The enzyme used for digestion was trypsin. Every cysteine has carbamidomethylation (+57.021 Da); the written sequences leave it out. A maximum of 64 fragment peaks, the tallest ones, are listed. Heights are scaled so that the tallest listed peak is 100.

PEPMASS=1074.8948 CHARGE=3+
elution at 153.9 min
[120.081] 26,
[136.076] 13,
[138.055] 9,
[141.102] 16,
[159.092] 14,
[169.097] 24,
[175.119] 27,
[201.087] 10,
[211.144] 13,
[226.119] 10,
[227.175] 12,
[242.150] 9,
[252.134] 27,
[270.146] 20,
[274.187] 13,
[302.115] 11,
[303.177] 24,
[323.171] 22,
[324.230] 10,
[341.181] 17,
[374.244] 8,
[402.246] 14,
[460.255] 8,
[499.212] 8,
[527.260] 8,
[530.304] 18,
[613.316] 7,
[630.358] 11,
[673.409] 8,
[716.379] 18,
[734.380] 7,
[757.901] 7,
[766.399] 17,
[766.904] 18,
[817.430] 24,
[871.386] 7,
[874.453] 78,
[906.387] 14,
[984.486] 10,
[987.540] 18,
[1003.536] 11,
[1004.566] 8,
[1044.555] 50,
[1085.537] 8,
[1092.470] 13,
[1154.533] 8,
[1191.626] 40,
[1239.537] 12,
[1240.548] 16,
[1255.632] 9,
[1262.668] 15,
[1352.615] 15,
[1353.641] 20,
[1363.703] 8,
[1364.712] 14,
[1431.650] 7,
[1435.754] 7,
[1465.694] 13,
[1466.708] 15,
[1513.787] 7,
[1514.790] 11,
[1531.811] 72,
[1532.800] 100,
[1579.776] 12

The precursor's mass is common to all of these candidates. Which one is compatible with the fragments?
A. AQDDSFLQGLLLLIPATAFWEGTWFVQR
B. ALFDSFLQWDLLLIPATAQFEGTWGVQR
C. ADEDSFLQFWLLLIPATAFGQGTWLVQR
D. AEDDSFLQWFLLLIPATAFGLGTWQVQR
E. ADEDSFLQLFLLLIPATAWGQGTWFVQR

Candidate D: AEDDSFLQWFLLLIPATAFGLGTWQVQR. Looking at matched b and y ions, we get 3 for A, 4 for B, 14 for C, 20 for D and 4 for E.

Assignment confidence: 99%
Annotation:
y1	175.119
y2	303.177
y3	402.246
y4	530.304
y5	716.379
y6	817.430
y7	874.453
y8	987.540
y9	1044.555
y10	1191.626
y11	1262.668
y12	1363.703
y14	1531.811
y14++	766.399
b2	201.087
b8	906.387
b9	1092.470
b10	1239.537
b11	1352.615
b12	1465.694
y14-H2O	1513.787
y14-NH3	1514.790
y14-NH3++	757.901
int PA-CO	141.102
int PA	169.097
int IP	211.144
int LL	227.175
int LQ	242.150
int PAT-H2O	252.134
int PAT	270.146
int LIP	324.230
int PATA	341.181
int FLL	374.244
immonium F	120.081
immonium W	159.092
y14++ 13C	766.904
b10 13C	1240.548
y12 13C	1364.712
b12 13C	1466.708